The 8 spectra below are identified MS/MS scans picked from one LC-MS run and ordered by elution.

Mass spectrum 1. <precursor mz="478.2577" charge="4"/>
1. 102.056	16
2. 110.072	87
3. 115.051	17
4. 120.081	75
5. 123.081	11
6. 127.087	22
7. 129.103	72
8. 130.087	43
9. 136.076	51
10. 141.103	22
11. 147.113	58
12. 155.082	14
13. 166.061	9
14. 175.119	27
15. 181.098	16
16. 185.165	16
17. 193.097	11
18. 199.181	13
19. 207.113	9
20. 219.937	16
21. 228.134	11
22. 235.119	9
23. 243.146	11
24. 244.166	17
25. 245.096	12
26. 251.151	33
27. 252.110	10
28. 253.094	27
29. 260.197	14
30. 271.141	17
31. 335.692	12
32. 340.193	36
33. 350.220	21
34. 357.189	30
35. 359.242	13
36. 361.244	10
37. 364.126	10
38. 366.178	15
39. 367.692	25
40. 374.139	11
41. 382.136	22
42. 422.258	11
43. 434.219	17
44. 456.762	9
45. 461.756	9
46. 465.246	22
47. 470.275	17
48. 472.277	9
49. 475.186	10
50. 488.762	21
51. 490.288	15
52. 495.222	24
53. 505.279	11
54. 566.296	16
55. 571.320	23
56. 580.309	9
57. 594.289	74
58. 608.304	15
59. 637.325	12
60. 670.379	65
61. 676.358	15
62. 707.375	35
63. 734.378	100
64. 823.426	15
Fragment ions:
mz,ion
734.38,y6
110.07,imm H
594.29,b5
129.10,y1-H2O
670.38,y6-CH4SO
147.11,y1
130.09,y1-NH3
707.38,b6
367.69,y6^2+
495.22,int. LHDE
465.25,b4
382.14,int. HDE
488.76,y7^2+
350.22,b3
470.28,int. LNK[+114.0429]
102.06,imm E
185.17,a2
566.30,a5
490.29,y4
366.18,int. LHD
260.20,y2
637.33,y5
335.69,y6-CH4SO^2+
374.14,int. PM[+15.9949]E
364.13,int. HDE-H2O
361.24,y3
475.19,int. PM[+15.9949]ET
580.31,b9-NH3^2+
456.76,y7-CH4SO^2+
472.28,y4-H2O
Interpretation: VLHDEILNK[+114.0429]PM[+15.9949]ETLK
Estimated confidence: near certain, 99%
Close rivals: none

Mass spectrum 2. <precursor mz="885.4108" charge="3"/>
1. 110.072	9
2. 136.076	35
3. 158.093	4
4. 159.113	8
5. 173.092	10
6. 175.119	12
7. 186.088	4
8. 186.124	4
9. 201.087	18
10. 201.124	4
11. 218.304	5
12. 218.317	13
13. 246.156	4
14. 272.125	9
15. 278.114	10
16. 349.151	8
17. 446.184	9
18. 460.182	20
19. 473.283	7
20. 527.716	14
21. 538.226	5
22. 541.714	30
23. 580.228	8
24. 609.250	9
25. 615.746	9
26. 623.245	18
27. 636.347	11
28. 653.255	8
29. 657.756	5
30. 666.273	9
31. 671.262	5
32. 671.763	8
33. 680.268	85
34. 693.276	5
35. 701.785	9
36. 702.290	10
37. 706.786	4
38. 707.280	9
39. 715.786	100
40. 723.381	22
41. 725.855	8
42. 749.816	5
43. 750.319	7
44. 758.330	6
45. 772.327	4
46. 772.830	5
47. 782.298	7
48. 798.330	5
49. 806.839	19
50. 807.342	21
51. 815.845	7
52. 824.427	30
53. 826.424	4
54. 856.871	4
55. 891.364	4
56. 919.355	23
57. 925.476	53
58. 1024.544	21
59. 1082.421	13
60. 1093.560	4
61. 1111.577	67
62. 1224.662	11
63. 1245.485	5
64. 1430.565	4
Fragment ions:
mz,ion
715.79,b12^2+
680.27,b11^2+
1111.58,y10
925.48,y8
136.08,imm Y
541.71,b9^2+
824.43,y7
919.36,b8
723.38,y6
807.34,b14-H2O^2+ 13C
1024.54,y9
460.18,b8^2+
806.84,b14-H2O^2+
201.09,b2
623.25,b10^2+
1082.42,b9
175.12,y1
1224.66,y11
636.35,y5
173.09,a2
278.11,int. YN
110.07,imm H
707.28,b12-NH3^2+
272.13,b3
653.26,b6
671.76,b11-H2O^2+ 13C
349.15,int. YNA
782.30,b7
473.28,y4
815.85,b14^2+
671.26,b11-H2O^2+
1245.49,b10
772.83,b13^2+ 13C
538.23,b5
891.36,a8
706.79,b12-H2O^2+
201.12,int. IS
246.16,y2
1430.57,b12
158.09,y1-NH3
1093.56,y10-H2O
186.09,int. NA
772.33,b13^2+
856.87,b15-NH3^2+
Interpretation: AEAEHDEHYYNAISVTTSYNLAR
Estimated confidence: near certain, 99%
Close rivals: none

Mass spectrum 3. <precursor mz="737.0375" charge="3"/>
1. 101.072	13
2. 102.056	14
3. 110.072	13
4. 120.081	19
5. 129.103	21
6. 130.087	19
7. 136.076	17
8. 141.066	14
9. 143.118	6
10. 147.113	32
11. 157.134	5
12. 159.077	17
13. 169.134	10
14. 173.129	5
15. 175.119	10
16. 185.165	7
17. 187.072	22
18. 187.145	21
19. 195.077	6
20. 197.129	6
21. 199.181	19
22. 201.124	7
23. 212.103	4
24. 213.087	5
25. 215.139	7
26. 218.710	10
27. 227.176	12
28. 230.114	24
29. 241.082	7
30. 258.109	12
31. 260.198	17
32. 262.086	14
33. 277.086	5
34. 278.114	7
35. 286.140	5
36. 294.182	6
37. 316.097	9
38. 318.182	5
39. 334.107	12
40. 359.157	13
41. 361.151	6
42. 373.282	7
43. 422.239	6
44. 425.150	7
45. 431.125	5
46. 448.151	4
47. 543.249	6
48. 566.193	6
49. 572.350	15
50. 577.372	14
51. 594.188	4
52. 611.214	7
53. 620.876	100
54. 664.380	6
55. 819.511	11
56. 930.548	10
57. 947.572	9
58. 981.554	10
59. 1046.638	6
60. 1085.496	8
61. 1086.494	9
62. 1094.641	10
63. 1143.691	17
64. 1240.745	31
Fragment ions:
mz,ion
620.88,y10^2+
147.11,y1
1240.75,y10
230.11,int. TQ
187.07,b2
187.15,y3^2+
129.10,y1-H2O
130.09,y1-NH3
120.08,imm F
199.18,int. LL-CO
136.08,imm Y
1143.69,y9
260.20,y2
159.08,a2
572.35,y9^2+
577.37,y5
262.09,int. M[+15.9949]N
102.06,imm E
101.07,imm Q
359.16,int. TQE
334.11,b3
227.18,int. LL
258.11,int. QE
819.51,y6
169.13,int. PV-CO
930.55,y7-NH3
316.10,b3-H2O
947.57,y7
611.21,b5
278.11,int. NY
425.15,int. M[+15.9949]NY
373.28,y3
422.24,int. PPVQ
294.18,int. PPV
1046.64,y8
197.13,int. PV
664.38,int. PPVQK[+114.0429]
431.13,b4-NH3
277.09,int. EM[+15.9949]
318.18,int. GFL
212.10,int. TQ-H2O
594.19,b5-NH3
448.15,b4
Interpretation: GEM[+15.9949]NYTQEPPVQK[+114.0429]GFLLK
Estimated confidence: near certain, 99%
Close rivals: none

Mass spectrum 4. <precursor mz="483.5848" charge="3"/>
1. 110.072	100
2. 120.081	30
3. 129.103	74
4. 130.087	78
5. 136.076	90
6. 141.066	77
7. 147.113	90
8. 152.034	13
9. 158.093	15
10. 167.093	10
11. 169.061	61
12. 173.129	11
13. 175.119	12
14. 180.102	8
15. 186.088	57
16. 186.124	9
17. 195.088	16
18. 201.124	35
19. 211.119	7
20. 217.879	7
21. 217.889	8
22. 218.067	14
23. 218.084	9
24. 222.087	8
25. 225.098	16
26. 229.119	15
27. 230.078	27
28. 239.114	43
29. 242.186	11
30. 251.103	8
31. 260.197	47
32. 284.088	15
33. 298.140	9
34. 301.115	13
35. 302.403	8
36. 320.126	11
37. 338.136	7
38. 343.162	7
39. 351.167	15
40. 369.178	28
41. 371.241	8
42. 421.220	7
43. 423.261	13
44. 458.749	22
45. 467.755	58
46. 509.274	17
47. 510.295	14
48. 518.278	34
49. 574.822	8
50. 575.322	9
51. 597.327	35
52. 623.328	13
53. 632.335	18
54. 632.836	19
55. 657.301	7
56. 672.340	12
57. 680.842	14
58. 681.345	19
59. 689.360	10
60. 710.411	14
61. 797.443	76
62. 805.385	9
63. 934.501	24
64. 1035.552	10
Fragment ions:
mz,ion
110.07,imm H
147.11,y1
136.08,imm Y
130.09,y1-NH3
797.44,y7
129.10,y1-H2O
169.06,b2-NH3
467.76,y8^2+
186.09,b2
260.20,y2
239.11,int. TH
597.33,y5
201.12,int. SL
518.28,y9^2+
230.08,int. ND
934.50,y8
458.75,y8-H2O^2+
632.84,y11^2+ 13C
681.35,y12-NH3^2+ 13C
632.34,y11^2+
509.27,y9-H2O^2+
225.10,int. HS
229.12,int. DL
284.09,b3-NH3
158.09,a2
510.30,y4
710.41,y6
680.84,y12-NH3^2+
301.12,b3
423.26,y3
623.33,y11-H2O^2+
320.13,int. SSY-H2O
242.19,y2-H2O
173.13,int. SL-CO
1035.55,y9
689.36,y12^2+
575.32,y10^2+ 13C
251.10,int. SY
574.82,y10^2+
343.16,int. NDL
211.12,int. TH-CO
338.14,int. SSY
Interpretation: ANDLTHSLSSYLK
Estimated confidence: near certain, 99%
Close rivals: none

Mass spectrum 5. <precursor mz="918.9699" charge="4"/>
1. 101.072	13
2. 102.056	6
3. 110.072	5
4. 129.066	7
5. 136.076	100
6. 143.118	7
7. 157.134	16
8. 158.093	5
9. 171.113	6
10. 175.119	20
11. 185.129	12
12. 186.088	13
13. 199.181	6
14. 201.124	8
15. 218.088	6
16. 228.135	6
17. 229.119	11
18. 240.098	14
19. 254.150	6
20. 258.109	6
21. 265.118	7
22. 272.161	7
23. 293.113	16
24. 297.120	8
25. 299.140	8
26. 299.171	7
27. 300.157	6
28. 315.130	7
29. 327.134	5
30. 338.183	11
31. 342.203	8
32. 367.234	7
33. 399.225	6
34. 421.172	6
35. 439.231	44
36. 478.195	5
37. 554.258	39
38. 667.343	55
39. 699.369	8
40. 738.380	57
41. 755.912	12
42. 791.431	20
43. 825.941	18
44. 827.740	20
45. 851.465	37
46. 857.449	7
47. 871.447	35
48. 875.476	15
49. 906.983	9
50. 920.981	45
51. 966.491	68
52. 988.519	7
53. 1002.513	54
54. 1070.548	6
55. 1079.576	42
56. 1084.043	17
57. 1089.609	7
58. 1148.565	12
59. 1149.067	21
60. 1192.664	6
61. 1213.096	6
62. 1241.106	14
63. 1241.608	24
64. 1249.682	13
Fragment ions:
mz,ion
136.08,imm Y
966.49,y8
738.38,y6
667.34,y5
1002.51,b19^2+
920.98,b18^2+
439.23,y3
1079.58,y9
554.26,y4
851.47,y7
871.45,b17^2+
1241.61,b23^2+ 13C
1149.07,b21^2+ 13C
827.74,b23^3+
175.12,y1
791.43,b16^2+
1084.04,b20^2+
157.13,a2
293.11,int. YE
240.10,int. EQ-H2O
1241.11,b23^2+
101.07,imm Q
1249.68,y11
186.09,int. QG
755.91,b15^2+
185.13,b2
1148.57,b21^2+
338.18,y2
229.12,int. ID
699.37,b14^2+
342.20,int. LID
299.14,int. YY-CO
297.12,int. EQG-H2O
201.12,int. LS
143.12,int. AV-CO
367.23,b4-H2O
272.16,b3
299.17,int. NLA
1089.61,b11
265.12,int. TY
315.13,int. EQG
258.11,int. EQ
171.11,int. AV
102.06,imm E
254.15,b3-H2O
421.17,int. YEQ
300.16,int. DLA
1192.66,y10
399.23,int. GLID
228.14,int. NL
327.13,int. YY
478.20,int. YEQG
158.09,y1-NH3
110.07,imm H
Interpretation: ALSLSPNHAVVHGNLAC[+57.0215]VYYEQGLIDLAIDTYR
Estimated confidence: near certain, 99%
Close rivals: none

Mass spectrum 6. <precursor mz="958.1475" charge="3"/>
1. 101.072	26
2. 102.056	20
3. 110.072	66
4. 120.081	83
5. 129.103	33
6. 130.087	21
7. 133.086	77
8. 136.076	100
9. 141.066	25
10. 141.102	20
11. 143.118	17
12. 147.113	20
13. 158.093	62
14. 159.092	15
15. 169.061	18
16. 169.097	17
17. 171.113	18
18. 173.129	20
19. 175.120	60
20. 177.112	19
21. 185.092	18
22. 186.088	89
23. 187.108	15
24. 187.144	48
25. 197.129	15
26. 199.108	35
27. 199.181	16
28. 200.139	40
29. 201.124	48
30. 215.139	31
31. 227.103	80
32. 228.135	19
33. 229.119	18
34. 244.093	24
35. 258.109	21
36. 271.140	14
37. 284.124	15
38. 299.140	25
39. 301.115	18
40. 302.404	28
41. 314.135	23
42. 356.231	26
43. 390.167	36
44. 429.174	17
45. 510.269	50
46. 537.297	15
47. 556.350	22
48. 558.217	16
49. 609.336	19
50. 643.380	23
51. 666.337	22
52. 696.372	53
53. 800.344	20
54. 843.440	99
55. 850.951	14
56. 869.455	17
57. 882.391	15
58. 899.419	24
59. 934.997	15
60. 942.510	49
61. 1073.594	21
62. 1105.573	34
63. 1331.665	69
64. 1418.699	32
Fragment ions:
mz,ion
136.08,imm Y
843.44,y7
186.09,b2
120.08,imm F
227.10,int. PE
1331.67,y11
158.09,a2
175.12,y1
696.37,y6
510.27,y4
942.51,y8
201.12,int. IS
390.17,int. PEY
199.11,int. PE-CO
1105.57,y9
1418.70,y12
101.07,imm Q
356.23,int. K[+114.0429]I
899.42,b8
244.09,int. DQ
314.14,int. SPE
666.34,y11^2+
556.35,int. K[+114.0429]ISL
258.11,int. QE
800.34,b7
102.06,imm E
173.13,int. IS-CO
609.34,y5
185.09,int. SP
301.12,b3
169.06,b2-NH3
169.10,int. SV-H2O
429.17,b4
558.22,b5
187.11,int. SV
882.39,b8-NH3
Interpretation: NADQEELVK[+114.0429]ISLSPEYVFSVSTFR
Estimated confidence: near certain, 99%
Close rivals: none

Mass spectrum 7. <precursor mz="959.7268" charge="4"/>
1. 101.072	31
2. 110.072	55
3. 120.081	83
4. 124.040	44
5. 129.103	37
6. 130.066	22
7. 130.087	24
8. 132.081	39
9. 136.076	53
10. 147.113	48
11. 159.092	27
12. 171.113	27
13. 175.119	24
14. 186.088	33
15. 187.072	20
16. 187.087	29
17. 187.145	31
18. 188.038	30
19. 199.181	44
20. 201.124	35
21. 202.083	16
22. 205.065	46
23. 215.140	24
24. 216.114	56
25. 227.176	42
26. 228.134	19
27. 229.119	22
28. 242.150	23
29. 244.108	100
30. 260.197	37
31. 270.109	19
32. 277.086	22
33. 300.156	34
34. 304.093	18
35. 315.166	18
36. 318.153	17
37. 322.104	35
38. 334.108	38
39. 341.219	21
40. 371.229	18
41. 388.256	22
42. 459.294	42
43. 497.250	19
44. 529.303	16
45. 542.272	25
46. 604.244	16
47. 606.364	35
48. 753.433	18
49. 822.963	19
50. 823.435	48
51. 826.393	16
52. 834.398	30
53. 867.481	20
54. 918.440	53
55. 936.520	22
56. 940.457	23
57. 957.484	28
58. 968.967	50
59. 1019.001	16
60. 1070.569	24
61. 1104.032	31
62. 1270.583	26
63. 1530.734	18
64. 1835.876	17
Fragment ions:
mz,ion
244.11,b2
120.08,imm F
216.11,a2
110.07,imm H
136.08,imm Y
918.44,y15^2+
968.97,y16^2+
147.11,y1
205.07,int. GM[+15.9949]
199.18,int. LL-CO
227.18,int. LL
459.29,y4
334.11,int. GM[+15.9949]E
129.10,y1-H2O
260.20,y2
606.36,y5
201.12,int. VT
186.09,int. GQ
1104.03,y19^2+
101.07,imm Q
187.15,int. LT-CO
834.40,y13^2+
957.48,b9
159.09,imm W
171.11,int. IG
1270.58,y22^2+
542.27,b5
130.09,y1-NH3
215.14,int. LT
1070.57,b10
940.46,b9-NH3
242.15,int. QL
277.09,int. M[+15.9949]E
388.26,y3
341.22,int. NLL
187.07,int. EG
867.48,y7
228.13,int. NL
371.23,y3-NH3
1530.73,y12
315.17,int. SNL
753.43,y6
1835.88,y15
202.08,int. SN
826.39,b8-H2O
Interpretation: GWGQLTSNLLLIGM[+15.9949]EGNVTPAHYDEQQNFFAQIK
Estimated confidence: near certain, 99%
Close rivals: none

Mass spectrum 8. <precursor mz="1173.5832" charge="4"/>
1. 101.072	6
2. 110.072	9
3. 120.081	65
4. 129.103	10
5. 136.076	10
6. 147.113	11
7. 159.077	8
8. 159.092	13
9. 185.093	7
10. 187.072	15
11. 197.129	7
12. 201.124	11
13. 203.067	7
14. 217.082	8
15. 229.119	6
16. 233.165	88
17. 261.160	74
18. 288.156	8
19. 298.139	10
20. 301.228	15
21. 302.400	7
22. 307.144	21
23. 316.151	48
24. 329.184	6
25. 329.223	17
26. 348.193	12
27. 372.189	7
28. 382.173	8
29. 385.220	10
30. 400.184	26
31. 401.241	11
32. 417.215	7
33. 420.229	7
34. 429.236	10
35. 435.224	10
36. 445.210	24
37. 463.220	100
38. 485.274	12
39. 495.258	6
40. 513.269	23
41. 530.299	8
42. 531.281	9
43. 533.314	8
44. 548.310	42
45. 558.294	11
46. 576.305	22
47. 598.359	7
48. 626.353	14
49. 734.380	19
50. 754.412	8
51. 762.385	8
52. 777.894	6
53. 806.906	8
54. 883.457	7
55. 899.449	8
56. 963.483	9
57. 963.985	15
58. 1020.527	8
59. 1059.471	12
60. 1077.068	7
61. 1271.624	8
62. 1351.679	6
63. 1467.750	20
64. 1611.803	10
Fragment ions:
mz,ion
463.22,b4
233.17,a2
261.16,b2
120.08,imm F
316.15,int. LSD
548.31,a5
400.18,int. PSSQ
445.21,b4-H2O
513.27,int. PSSQI
576.31,b5
307.14,y2
1467.75,y12
734.38,y12^2+
963.99,y17^2+ 13C
626.35,int. PSSQIL
159.09,imm W
485.27,int. K[+114.0429]EI
348.19,b3
1059.47,y8
201.12,int. LS
558.29,b5-H2O
147.11,y1
1611.80,y14
429.24,int. LSDI
129.10,y1-H2O
298.14,int. LSD-H2O
435.22,a4
963.48,y17^2+
110.07,imm H
762.39,y6
1271.62,y10
533.31,y4
899.45,y7
185.09,int. PS
197.13,int. PV
420.23,y3
598.36,int. K[+114.0429]EIL
372.19,int. K[+114.0429]E
203.07,int. SD
229.12,int. DI
329.18,int. SQI
101.07,imm Q
777.89,y13^2+
Interpretation: FLSDIPSSQILQEEM[+15.9949]TWM[+15.9949]K[+114.0429]EILSNLGSPVVLC[+57.0215]HNDLLC[+57.0215]K
Estimated confidence: very likely, 90%
Close rivals: none

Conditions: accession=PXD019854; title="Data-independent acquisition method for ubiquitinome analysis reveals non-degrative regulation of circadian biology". Taxonomy: Homo sapiens. The study develops a data-independent acquisition workflow for antibody-enriched diGly (ubiquitin remnant) peptides and applies it to TNF signaling and the circadian ubiquitinome in human cell lines. Conditions of this sample: strain: U2OS; material: cells; treatment: MG132 (proteasome inhibitor); dose: 10 µM; time: 4 h; medium: DMEM with 10% fetal bovine serum; extract: diGly (K-ε-GG) antibody enrichment; fraction: pool P2. The sample was digested using trypsin. The fragmentation method was HCD, and the measurements were made on Q Exactive.